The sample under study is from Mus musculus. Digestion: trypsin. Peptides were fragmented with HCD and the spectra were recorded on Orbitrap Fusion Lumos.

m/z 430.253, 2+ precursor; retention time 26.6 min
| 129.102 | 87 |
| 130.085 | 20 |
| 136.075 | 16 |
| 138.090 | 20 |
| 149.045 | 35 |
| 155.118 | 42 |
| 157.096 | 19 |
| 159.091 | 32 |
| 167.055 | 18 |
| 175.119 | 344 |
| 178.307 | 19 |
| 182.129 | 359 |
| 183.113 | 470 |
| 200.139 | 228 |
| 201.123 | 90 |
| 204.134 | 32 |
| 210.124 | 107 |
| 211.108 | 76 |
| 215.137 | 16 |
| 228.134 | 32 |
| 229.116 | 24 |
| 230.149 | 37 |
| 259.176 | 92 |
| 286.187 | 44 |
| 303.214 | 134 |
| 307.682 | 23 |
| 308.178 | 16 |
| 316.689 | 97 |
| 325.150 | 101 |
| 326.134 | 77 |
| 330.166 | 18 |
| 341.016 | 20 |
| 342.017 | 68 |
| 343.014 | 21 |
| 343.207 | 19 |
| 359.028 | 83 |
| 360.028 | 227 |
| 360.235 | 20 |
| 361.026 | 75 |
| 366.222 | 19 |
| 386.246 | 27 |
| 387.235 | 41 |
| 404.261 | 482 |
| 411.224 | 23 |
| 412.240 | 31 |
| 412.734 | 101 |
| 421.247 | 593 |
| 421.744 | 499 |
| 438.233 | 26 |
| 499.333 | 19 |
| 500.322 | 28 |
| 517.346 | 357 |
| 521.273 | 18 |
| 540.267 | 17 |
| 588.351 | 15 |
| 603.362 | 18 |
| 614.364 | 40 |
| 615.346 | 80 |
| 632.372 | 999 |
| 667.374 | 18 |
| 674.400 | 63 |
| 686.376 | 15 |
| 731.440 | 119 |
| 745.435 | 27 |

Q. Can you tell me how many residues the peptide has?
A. Peptide length = 7 residues.

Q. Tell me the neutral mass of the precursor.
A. With 1.00728 as the proton mass, (m/z − 1.00728) × 2 = 858.491 Da.

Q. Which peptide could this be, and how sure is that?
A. QVDLTKR
Confidence: 0.99
Alternative assignments: none

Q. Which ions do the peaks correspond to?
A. {"632.372": "y5", "421.247": "precursor-H2O^2", "421.744": "precursor-NH3^2", "404.261": "y3", "517.346": "y4", "175.119": "y1", "200.139": "a2", "303.214": "y2", "731.440": "y6", "210.124": "b2-H2O", "325.150": "b3-H2O", "316.689": "y5^2", "259.176": "y4^2", "201.123": "internal DL-CO", "615.346": "y5-NH3", "326.134": "b3-NH3", "211.108": "b2-NH3", "286.187": "y2-NH3", "387.235": "y3-NH3", "614.364": "y5-H2O", "230.149": "internal TK", "228.134": "b2", "500.322": "y4-NH3", "438.233": "b4-H2O", "229.116": "internal DL", "307.682": "y5-H2O^2", "499.333": "y4-H2O", "366.222": "y6^2", "667.374": "b6-H2O", "330.166": "internal DLT", "540.267": "b5-NH3", "215.137": "internal LT", "308.178": "y5-NH3^2"}

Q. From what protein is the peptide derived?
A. cAMP-dependent protein kinase catalytic subunit alpha (Prkaca, P05132), residues 275 to 281 (other genes whose proteins hold it: 1).